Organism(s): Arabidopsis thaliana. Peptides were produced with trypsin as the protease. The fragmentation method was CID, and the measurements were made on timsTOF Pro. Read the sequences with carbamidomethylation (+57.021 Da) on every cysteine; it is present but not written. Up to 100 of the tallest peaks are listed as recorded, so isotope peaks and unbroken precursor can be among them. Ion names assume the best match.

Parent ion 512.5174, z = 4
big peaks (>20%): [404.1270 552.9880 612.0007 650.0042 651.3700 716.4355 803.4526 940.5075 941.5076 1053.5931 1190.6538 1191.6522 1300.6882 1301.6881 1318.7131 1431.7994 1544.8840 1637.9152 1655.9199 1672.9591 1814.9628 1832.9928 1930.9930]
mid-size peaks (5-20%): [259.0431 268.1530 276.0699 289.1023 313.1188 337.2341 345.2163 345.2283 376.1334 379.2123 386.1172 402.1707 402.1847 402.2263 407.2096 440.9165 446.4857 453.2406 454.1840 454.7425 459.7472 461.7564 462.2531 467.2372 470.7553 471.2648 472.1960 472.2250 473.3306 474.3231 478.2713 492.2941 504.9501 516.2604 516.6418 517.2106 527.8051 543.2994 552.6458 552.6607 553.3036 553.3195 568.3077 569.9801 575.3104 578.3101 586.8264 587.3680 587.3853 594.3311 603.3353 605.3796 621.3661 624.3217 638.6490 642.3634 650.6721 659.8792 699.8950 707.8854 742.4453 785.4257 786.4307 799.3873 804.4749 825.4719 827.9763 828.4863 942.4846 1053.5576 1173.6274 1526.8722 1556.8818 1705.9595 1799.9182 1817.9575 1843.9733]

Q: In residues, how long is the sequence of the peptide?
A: A total of 17 residues.

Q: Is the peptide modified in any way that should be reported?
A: Negative.

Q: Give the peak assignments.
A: y3 +LGR at 345.23 | y5 +NK at 587.37 | y7 +SE at 803.45 | y7^2 at 402.23 | y8 +H at 940.51 | y8^2 at 470.76 | y9 +L at 1053.59 | y10 +H at 1190.65 | y11 +Q at 1318.71 | y12 +L at 1431.80 | y13 +L at 1544.88 | y16^3 +DCQ at 650.00 | y8-H2O^2 at 461.76 | y10-NH3 at 1173.63 | y10-H2O^2 at 586.83 | y12-NH3^2 at 707.89 | y13-H2O at 1526.87 | y14-NH3 at 1655.92 | y14-H2O^2 at 827.98 | y15-H2O at 1814.96 | y16-NH3 at 1930.99 | DC internal at 276.07 | CQ internal at 289.10 | LQH internal at 379.21 | CQL internal at 402.18 | DCQ internal at 404.13 | DCQL internal at 517.21 | y8 M+1 at 941.51 | y10 M+1 at 1191.65

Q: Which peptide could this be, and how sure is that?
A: VDCQLLQHLHSENKLGR
Certainty: 99%
Next best: none in contention

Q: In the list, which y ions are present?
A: y3, y5, y7, y8, y9, y10, y11, y12, y13 and y16.

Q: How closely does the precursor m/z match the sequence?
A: Calculated m/z: 512.5180; error: -1.2 ppm.

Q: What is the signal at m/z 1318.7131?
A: m/z 1318.7131 corresponds to y11, i.e. the last 11 residues (QHLHSENKLGR), charge 1+.

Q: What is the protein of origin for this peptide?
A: Stromal processing peptidase, chloroplastic (SPP, Q9FIH8), residues 332 to 348 (not unique: other genes encoding it, 3).